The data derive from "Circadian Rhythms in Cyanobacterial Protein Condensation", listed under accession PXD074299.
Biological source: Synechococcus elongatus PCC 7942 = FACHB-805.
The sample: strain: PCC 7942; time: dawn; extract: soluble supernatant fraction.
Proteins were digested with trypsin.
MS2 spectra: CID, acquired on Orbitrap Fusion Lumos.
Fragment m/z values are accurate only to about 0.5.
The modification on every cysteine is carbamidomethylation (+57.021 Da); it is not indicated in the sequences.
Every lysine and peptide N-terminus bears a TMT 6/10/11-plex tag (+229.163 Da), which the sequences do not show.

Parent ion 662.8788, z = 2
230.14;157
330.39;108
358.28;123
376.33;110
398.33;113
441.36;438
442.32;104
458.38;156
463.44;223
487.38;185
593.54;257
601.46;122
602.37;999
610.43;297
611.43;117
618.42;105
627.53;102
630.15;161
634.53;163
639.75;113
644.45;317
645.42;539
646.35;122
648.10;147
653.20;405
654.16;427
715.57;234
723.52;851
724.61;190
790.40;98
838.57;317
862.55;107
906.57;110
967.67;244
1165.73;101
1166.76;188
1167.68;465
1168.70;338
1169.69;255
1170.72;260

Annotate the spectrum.
y1 = 376.33, y2 = 463.44, y3 = 610.43, y4 = 723.52, y5 = 838.57, y6 = 967.67, b1 = 358.28, b2 = 487.38, b3 = 602.37, b4 = 715.57, b5 = 862.55, a1 = 330.39, precursor-H2O++ = 654.16, y3 13C = 611.43, y4 13C = 724.61

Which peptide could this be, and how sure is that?
QEDIFSK [high, 99%]

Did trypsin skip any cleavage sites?
There are none.

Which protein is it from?
Acyl carrier protein (acpP, Q31QV1), residues 3 to 9.

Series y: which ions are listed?
y1, y2, y3, y4, y5 and y6.